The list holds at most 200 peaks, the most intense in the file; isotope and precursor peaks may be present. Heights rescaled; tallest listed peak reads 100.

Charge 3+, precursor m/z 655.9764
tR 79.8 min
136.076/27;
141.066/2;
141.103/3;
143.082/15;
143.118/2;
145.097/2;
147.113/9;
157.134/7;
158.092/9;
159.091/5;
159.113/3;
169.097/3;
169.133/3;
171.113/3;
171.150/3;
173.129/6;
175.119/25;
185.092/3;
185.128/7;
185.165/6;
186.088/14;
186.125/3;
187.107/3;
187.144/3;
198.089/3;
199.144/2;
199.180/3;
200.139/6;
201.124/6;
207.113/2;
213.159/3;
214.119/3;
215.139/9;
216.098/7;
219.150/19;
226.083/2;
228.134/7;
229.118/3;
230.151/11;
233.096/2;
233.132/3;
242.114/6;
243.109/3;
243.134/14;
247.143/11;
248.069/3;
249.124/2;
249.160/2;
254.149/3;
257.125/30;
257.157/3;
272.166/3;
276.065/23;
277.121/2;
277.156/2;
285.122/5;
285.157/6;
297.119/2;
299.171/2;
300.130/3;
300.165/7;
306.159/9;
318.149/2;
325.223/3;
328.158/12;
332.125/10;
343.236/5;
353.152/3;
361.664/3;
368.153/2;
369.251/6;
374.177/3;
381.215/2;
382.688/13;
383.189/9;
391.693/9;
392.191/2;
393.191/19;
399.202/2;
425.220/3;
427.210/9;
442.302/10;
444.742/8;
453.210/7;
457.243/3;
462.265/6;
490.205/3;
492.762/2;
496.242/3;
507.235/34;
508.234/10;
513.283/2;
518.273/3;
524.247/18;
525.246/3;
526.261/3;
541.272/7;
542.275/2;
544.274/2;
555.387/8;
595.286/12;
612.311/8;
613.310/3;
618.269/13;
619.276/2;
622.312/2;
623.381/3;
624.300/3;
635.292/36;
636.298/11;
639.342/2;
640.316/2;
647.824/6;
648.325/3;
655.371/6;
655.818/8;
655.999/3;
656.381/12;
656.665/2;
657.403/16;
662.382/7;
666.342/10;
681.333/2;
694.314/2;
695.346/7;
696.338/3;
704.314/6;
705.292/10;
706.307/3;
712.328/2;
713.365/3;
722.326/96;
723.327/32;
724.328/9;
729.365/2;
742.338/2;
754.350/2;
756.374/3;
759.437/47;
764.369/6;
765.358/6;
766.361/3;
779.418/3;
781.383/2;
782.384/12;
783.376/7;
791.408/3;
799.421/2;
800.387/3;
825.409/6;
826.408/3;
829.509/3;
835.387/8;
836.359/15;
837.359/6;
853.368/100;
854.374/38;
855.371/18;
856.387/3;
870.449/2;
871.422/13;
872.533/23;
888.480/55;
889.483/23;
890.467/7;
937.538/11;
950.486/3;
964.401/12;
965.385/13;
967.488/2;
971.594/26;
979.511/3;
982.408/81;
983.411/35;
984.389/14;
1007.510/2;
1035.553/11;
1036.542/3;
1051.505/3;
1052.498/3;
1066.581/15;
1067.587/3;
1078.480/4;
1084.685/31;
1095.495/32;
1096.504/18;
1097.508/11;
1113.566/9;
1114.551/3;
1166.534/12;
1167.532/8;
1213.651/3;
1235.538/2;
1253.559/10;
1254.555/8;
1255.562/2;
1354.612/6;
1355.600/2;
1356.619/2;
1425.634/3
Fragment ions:
y7	853.368
y6	722.326
y8	982.408
y7 isotope	854.374
y5	635.292
y8 isotope	983.411
y4	507.235
y6 isotope	723.327
y9	1095.495
b3	257.125
y1	175.119
y3	393.191
b7-NH3	524.247
y9 isotope	1096.504
y7 2nd isotope	855.371
b2	143.082
int(LE)	243.134
int(AN)	186.088
b11	871.422
y5-NH3	618.269
y8-NH3	965.385
b10-H2O	782.384
y10	1166.534
b8-NH3	595.286
b4	328.158
y8-H2O	964.401
y5 isotope	636.298
y9 2nd isotope	1097.508
y4 isotope	508.234
y6-NH3	705.292
y11	1253.559
int(LE-CO)	215.139
y1-NH3	158.092
b13	1113.566
y6 2nd isotope	724.328
y2	306.159
y10 isotope	1167.532
b8	612.311
y11 isotope	1254.555
int(SQ)	216.098
b7	541.272
a4	300.165
int(AL-CO)	157.134
int(GVA)	228.134
int(AL)	185.128
b9-H2O	695.346
y6-H2O	704.314
y12	1354.612
int(AGGV)	285.157
y9-NH3	1078.480
b10	800.387
b9-NH3	696.338
y13	1425.634
b7-NH3 isotope	525.246
y6++	361.664
y6-NH3++	353.152
int(SQ-H2O)	198.089
int(GGV)	214.119
b8 isotope	613.310
y4-NH3	490.205
int(QN)	243.109
b9	713.365
int(LEM)	374.177
int(VA)	171.113
int(NAGG)	300.130
y5-NH3 isotope	619.276
b7 isotope	542.275
y5++	318.149
y11 2nd isotope	1255.562
b5-NH3	368.153
y14-NH3++	754.350
b12-NH3	967.488
y11-H2O	1235.538
int(VA-CO)	143.118
Candidates, best first: {"AANAGGVATSALEMSQNSMR": 0.99}
PTMs: none
Formula: C77H132N26O30S2
Share of listed intensity explained: 55%
Bonds covered: 16 of 19
Residues whose order the peaks leave open: G5-V7

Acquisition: Digestion enzyme: trypsin.